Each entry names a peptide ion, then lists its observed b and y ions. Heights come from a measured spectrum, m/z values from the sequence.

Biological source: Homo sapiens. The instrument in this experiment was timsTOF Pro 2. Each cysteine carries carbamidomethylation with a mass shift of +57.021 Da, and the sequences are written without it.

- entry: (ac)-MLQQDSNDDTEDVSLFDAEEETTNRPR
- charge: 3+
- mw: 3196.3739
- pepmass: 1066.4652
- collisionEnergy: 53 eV
# M/Z;Relative;assignment
174.058;51;b1
175.119;46;y1
287.142;32;b2
372.709;68;y6^2
428.273;49;y3
501.752;100;y8^2
542.316;31;y4
543.260;76;b4
601.792;75;y10^2
643.363;53;y5
658.286;34;b5
659.305;34;y11^2
732.839;20;y12^2
744.411;73;y6
873.454;17;y7
882.432;54;y15^2
939.945;44;y16^2
1002.496;35;y8
1054.990;83;y18^2
1131.539;45;y9
1190.463;40;b10
1202.576;27;y10
1317.603;53;y11
1464.671;34;y12
1664.787;37;y14

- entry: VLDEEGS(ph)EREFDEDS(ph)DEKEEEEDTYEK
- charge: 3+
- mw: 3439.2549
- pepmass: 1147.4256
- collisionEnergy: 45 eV
# M/Z;Relative;assignment
147.113;79;y1
213.160;79;b2
276.155;64;y2
328.187;70;b3
439.219;100;y3
457.229;38;b4
540.266;83;y4
586.272;39;b5
650.283;58;y10^2
655.293;85;y5
714.804;87;y11^2
772.318;51;y12^2
784.336;43;y6
808.312;95;b13^2
810.292;7;b7
855.817;34;y13^2
913.379;70;y7
949.324;35;b15^2
977.852;43;y15^2
1042.421;42;y8
1095.435;35;b9
1108.899;25;y17^2
1171.464;92;y9
1173.421;39;y18^2
1224.478;38;b10
1251.471;62;y19^2
1299.559;46;y10
1315.993;32;y20^2
1371.546;41;b11
1428.601;49;y11
1486.573;16;b12
1492.524;38;y23^2
1543.628;22;y12
1557.045;18;y24^2
1615.616;38;b13
1710.627;21;y13
1730.643;8;b14
1825.654;32;y14

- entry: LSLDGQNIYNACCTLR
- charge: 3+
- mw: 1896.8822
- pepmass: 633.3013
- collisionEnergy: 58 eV
# M/Z;Relative;assignment
175.119;6;y1
201.123;20;b2
288.203;8;y2
314.207;11;b3
355.160;9;y5^2
389.251;20;y3
429.234;11;b4
486.256;5;b5
529.231;10;y8^2
549.281;50;y4
614.314;8;b6
709.312;27;y5
728.357;29;b7
735.335;3;y12^2
780.349;100;y6
841.441;17;b8
849.390;4;y14^2
894.392;48;y7
1057.455;59;y8
1170.539;7;y9
1284.582;9;y10

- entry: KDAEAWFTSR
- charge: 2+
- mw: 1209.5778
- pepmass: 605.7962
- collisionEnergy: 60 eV
# M/Z;Relative;assignment
175.119;12;y1
244.129;2;b2
262.151;13;y2
315.166;11;b3
363.199;10;y3
444.209;8;b4
510.267;60;y4
515.246;10;b5
696.346;50;y5
701.325;5;b6
767.383;62;y6
896.426;32;y7
949.441;7;b8
967.463;56;y8
1036.473;3;b9
1082.490;100;y9

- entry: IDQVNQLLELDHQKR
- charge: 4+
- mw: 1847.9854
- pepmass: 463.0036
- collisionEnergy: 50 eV
# M/Z;Relative;assignment
175.119;68;y1
229.118;52;b2
303.214;46;y2
357.177;68;b3
431.272;52;y3
463.246;71;y7^2
568.331;100;y4
683.358;46;y5
698.347;26;b6
796.442;35;y6
925.485;54;y7
1038.569;8;y8

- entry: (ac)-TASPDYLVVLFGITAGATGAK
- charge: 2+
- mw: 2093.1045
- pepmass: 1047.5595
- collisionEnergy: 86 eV
# M/Z;Relative;assignment
504.278;86;y6
514.214;75;b5
575.315;100;y7
846.468;32;y10
889.430;70;b8
993.536;86;y11
1417.841;14;y15